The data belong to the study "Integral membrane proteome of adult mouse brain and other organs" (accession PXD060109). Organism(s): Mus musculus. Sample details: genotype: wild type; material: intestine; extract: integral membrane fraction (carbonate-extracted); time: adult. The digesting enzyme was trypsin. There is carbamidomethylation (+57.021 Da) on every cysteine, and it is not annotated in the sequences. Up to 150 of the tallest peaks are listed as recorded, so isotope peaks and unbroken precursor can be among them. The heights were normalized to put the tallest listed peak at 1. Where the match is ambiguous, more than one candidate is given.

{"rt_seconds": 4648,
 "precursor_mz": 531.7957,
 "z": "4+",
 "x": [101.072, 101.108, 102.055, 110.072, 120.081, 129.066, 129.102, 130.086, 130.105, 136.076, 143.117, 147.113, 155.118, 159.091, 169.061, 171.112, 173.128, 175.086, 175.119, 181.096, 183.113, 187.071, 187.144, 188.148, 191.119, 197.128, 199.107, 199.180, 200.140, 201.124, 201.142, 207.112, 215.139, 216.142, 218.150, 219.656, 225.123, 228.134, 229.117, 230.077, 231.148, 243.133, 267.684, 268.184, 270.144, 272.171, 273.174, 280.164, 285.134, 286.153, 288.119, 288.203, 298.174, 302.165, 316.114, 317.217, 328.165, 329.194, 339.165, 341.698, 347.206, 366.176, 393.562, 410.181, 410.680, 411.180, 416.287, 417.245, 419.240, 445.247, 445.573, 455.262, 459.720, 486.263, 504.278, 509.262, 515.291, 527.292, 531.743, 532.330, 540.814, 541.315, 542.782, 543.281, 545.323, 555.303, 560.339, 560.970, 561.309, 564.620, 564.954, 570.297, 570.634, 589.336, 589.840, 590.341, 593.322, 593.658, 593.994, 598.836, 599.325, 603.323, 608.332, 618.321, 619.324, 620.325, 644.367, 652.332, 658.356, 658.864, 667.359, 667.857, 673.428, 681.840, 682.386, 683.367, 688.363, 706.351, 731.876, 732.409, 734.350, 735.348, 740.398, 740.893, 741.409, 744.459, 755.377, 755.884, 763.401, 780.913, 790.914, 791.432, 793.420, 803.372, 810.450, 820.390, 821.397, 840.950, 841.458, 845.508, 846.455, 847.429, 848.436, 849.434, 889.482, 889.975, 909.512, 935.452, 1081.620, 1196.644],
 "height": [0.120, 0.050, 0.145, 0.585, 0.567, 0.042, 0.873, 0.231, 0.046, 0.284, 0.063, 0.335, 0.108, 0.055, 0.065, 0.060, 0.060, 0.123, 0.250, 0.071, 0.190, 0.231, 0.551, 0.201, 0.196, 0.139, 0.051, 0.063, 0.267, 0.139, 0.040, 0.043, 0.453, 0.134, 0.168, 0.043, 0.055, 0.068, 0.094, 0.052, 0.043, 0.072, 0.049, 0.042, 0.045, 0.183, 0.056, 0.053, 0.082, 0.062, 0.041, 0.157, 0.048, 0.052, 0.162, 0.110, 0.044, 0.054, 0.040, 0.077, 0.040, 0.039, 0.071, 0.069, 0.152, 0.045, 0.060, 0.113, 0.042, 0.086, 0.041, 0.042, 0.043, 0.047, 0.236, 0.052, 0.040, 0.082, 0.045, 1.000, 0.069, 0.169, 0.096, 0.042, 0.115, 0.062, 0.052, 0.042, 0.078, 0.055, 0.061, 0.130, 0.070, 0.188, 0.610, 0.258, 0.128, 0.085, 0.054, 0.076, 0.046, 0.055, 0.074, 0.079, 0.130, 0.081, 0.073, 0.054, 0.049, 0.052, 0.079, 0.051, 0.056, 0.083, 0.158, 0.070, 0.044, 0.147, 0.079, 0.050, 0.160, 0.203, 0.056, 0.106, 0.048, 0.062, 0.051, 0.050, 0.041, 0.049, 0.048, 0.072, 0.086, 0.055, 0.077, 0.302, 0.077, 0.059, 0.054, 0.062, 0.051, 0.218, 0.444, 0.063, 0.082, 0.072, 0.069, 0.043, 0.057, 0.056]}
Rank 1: KAFPTVFHSSLVQHEVVAK (very high)
Mods: none; Calculated mass: 2123.1528 Da; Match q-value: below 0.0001; Protein's organism: Mus musculus; Order not shown by the fragments: K1-A2, T5-V6, S9-L11
Matched peaks: y1-H2O (129.102); y11-H2O++ (589.840); Imm-H (110.072); Imm-F (120.081); y1 (147.113); b2 (200.140); y11-H2O++ iso1 (590.341); y1-NH3 (130.086); b2-NH3 (183.113); y2 (218.150); y6 (682.386); Imm-E (102.055); y2-NH3 (201.124); b15+++ (570.297); y16+++ (593.322); Imm-Q (101.072); y5 (545.323); y3 (317.217); y13++ (740.893); b10-H2O++ (542.782); y12+++ (445.247); y7-NH3 (793.420); y16+++ iso1 (593.658); y16++ (889.482); b14+++ (527.292); y12++ (667.359); y15+++ iso1 (561.309); y6++ (341.698); y7 (810.450); y11++ (598.836); b11++ (608.332); b6 (644.367); y16++ iso1 (889.975); b7 (791.432); b15+++ iso1 (570.634); y8 (909.512); y6+++ (228.134); y4 (416.287); y15++ (840.950); y11 (1196.644); b16+++ (603.323); y16+++ iso2 (593.994); b3-H2O (329.194); y15++ iso1 (841.458); internal PTV-H2O (280.164); y12-NH3++ (658.864); y12++ iso1 (667.857); a1 (101.108); y12-H2O++ (658.356); internal PTV (298.174); b11-H2O++ (599.325); y1-H2O iso1 (130.105); y8++ (455.262); b10-H2O++ iso1 (543.281); y15+++ (560.970); b3 (347.206); b2 iso1 (201.142); internal HEV (366.176)